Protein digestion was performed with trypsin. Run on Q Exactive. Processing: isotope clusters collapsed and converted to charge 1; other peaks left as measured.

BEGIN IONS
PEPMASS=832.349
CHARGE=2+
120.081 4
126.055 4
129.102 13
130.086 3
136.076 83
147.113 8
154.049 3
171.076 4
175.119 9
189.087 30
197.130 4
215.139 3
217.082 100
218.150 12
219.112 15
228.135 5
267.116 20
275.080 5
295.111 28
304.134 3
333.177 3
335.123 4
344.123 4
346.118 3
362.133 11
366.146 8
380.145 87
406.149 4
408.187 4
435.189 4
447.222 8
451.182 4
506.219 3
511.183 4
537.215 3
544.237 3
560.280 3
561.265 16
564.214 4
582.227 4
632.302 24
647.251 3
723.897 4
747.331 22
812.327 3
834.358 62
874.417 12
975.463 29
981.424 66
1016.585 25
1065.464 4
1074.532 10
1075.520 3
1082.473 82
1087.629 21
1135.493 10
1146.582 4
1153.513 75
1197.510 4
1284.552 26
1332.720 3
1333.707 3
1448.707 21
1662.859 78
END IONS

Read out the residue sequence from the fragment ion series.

Converting the precursor at m/z 832.349 (2+) to neutral mass gives 1662.683 Da.

y ladder from the C-terminus, baseline water + proton = 19.018:
y1 147.113: +128.095 = K
y2 218.150: +71.037 = A
y3 333.177: +115.027 = D
y4 447.222: +114.045 = N
y5 561.265: +114.043 = N
y6 632.302: +71.037 = A
y7 747.331: +115.029 = D
y8 834.358: +87.027 = S
y9 981.424: +147.066 = F
y10 1082.473: +101.049 = T
y11 1153.513: +71.040 = A
y12 1284.552: +131.039 = M
Mass difference, last y ion to MH+: 379.14 = an unresolved gap

The b-ion series, read from the N-terminus, with a start of 1.007 (one proton):
b2 217.082: +216.075 = a mass that would fit D + T, or E + S
b3 380.145: +163.063 = Y
b4 511.183: +131.038 = M
b5 582.227: +71.044 = A

These steps get as far as <gap 216.075>YMATFSDANNDAK, leaving the gaps open.

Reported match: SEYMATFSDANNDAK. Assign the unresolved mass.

Gap 216.075 -> SE (216.075)
The peptide's calculated mass is 1662.683 Da.

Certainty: 99%
Annotation:
- b_2, 217.082
- b_3, 380.145
- Y immonium, 136.076
- y_10, 1082.473
- y_11, 1153.513
- y_9, 981.424
- y_8, 834.358
- a_2, 189.087
- internal YM, 295.111
- y_12, 1284.552
- y_6, 632.302
- y_7, 747.331
- internal YM-CO, 267.116
- y_5, 561.265
- y_1-H2O, 129.102
- y_2, 218.150
- b_3-H2O, 362.133
- y_11-H2O, 1135.493
- y_1, 147.113
- internal YMA, 366.146
- y_4, 447.222
- b_5-H2O, 564.214
- internal TFSD, 451.182
- F immonium, 120.081
- b_5, 582.227
- b_4, 511.183
- y_5-NH3, 544.237
- y_1-NH3, 130.086
- internal MAT, 304.134
- y_3, 333.177
- b_7-H2O, 812.327